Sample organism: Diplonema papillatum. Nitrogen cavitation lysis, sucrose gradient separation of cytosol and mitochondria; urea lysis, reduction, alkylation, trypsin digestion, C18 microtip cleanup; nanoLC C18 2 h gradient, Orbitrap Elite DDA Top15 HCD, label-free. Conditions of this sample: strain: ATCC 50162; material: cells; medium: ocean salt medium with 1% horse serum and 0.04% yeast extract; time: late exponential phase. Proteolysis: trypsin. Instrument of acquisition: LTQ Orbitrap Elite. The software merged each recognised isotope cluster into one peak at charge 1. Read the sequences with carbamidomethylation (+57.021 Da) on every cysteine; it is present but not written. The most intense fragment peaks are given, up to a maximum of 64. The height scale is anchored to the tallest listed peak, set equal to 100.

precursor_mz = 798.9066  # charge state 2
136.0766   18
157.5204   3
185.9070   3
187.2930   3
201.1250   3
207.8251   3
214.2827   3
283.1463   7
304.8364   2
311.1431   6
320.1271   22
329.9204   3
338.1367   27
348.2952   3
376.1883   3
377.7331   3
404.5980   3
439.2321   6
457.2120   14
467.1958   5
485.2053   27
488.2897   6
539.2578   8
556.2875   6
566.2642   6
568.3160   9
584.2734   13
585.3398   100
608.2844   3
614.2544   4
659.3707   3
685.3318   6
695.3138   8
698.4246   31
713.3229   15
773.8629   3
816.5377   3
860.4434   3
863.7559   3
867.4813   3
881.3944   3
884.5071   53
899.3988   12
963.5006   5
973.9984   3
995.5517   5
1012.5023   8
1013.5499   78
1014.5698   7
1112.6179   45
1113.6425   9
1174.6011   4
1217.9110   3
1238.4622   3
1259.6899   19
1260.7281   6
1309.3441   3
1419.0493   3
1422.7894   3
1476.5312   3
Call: SSYFVEWIPNNIK
Match probability: 99%
Competing matches: nothing close
Formula: C76H109N17O21
Calculated mass: 1595.7984 Da
Error: +0.2 ppm
Share of listed intensity explained: 81%
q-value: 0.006
Peptide ends: one end was not made by the enzyme
Peak assignments:
136.0766   18 (imm Y)
157.5204   3 (unassigned)
185.9070   3 (unassigned)
187.2930   3 (unassigned)
201.1250   3 (unassigned)
207.8251   3 (unassigned)
214.2827   3 (unassigned)
283.1463   7 (int(YF-CO))
304.8364   2 (unassigned)
311.1431   6 (int(YF))
320.1271   22 (b3-H2O)
329.9204   3 (unassigned)
338.1367   27 (b3)
348.2952   3 (unassigned)
376.1883   3 (int(FVE))
377.7331   3 (unassigned)
404.5980   3 (unassigned)
439.2321   6 (int(IPNN))
457.2120   14 (a4)
467.1958   5 (b4-H2O)
485.2053   27 (b4)
488.2897   6 (y4)
539.2578   8 (int(YFVE))
556.2875   6 (unassigned)
566.2642   6 (b5-H2O)
568.3160   9 (y5-NH3)
584.2734   13 (b5)
585.3398   100 (y5)
608.2844   3 (unassigned)
614.2544   4 (unassigned)
659.3707   3 (unassigned)
685.3318   6 (unassigned)
695.3138   8 (b6-H2O)
698.4246   31 (y6)
713.3229   15 (b6)
773.8629   3 (unassigned)
816.5377   3 (unassigned)
860.4434   3 (unassigned)
863.7559   3 (unassigned)
867.4813   3 (y7-NH3)
881.3944   3 (b7-H2O)
884.5071   53 (y7)
899.3988   12 (b7)
963.5006   5 (unassigned)
973.9984   3 (unassigned)
995.5517   5 (unassigned)
1012.5023   8 (unassigned)
1013.5499   78 (y8)
1014.5698   7 (unassigned)
1112.6179   45 (y9)
1113.6425   9 (unassigned)
1174.6011   4 (unassigned)
1217.9110   3 (unassigned)
1238.4622   3 (unassigned)
1259.6899   19 (y10)
1260.7281   6 (unassigned)
1309.3441   3 (unassigned)
1419.0493   3 (unassigned)
1422.7894   3 (unassigned)
1476.5312   3 (unassigned)